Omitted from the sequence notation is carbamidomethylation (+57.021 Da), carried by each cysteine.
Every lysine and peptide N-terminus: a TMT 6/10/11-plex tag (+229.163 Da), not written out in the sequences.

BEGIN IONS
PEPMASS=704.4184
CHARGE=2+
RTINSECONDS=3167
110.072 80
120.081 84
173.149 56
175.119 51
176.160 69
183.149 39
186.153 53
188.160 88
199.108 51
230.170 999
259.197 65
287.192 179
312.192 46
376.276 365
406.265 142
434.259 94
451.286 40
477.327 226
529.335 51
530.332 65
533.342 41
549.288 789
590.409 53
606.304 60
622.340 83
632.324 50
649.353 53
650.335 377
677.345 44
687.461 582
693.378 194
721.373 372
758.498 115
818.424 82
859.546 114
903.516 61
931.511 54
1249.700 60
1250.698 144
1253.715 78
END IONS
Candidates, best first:
- GFDTAPLTK (near certain, 99%)
Modifications: only the fixed ones | Formula: C59[13C]8H108N12[15N]2O18 | Theoretical neutral mass: 1406.8175 Da | Error: +3.4 ppm | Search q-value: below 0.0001 | Source protein: Rho guanine nucleotide exchange factor 6 (Arhgef6, Q8K4I3) | Protein positions: 230-238 | Precursor neutral mass: 1406.822 Da | Order not fixed by the main ion series: none
Identified fragments: 230.170 [intact tag], 549.288 [b3], 687.461 [y4], 650.335 [b4], 721.373 [b5], 376.276 [y1], 477.327 [y2], 693.378 [a5], 287.192 [b1], 406.265 [a2], 758.498 [y5], 859.546 [y6], 434.259 [b2], 120.081 [imm(F)], 622.340 [a4], 818.424 [b6], 259.197 [a1], 903.516 [a7], 931.511 [b7], 590.409 [y3], 632.324 [b4-H2O], 312.192 [int(PLT)]

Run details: Biological source: Mus musculus. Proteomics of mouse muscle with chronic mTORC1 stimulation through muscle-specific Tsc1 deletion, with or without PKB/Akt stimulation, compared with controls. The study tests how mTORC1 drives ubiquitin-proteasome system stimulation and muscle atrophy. Conditions of this sample: material: skeletal muscle. Protease used: trypsin. Instrument | Q Exactive HF.